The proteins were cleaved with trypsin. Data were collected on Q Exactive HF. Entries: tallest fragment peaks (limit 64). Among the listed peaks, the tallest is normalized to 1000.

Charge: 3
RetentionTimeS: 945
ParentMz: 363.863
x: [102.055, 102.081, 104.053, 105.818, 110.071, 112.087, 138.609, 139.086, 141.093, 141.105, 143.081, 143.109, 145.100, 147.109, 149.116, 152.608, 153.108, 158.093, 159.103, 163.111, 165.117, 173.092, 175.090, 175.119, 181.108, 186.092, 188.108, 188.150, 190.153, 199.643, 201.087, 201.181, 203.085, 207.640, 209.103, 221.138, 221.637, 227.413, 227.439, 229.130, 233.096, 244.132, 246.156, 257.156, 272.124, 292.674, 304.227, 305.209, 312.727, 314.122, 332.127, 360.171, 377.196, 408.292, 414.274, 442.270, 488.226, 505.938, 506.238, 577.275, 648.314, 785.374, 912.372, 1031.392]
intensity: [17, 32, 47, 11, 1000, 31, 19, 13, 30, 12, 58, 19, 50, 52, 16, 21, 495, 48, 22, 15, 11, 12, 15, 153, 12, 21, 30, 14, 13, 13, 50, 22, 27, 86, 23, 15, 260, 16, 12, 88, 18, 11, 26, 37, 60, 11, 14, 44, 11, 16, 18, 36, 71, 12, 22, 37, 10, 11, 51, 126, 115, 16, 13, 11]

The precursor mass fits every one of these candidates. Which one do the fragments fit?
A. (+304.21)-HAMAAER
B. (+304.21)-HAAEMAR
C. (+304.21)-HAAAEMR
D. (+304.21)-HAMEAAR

B ((+304.21)-HAAEMAR).

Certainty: secure, 99%
Peak identities:
110.071 → imm. H
221.637 → b1^2
175.119 → y1
577.275 → y5
648.314 → y6
229.130 → y2-17
377.196 → y3
272.124 → AAE internal
143.081 → AA internal
506.238 → y4
201.087 → AE internal
158.093 → y1-17
104.053 → imm. M
305.209 → whole tag
257.156 → b2^2
442.270 → b1
360.171 → y3-17
112.087 → imm. R-17
203.085 → MA internal
246.156 → y2
414.274 → a1
332.127 → AEM internal
102.055 → imm. E
175.090 → MA-28 internal
173.092 → AE-28 internal
292.674 → b3^2
488.226 → y4-18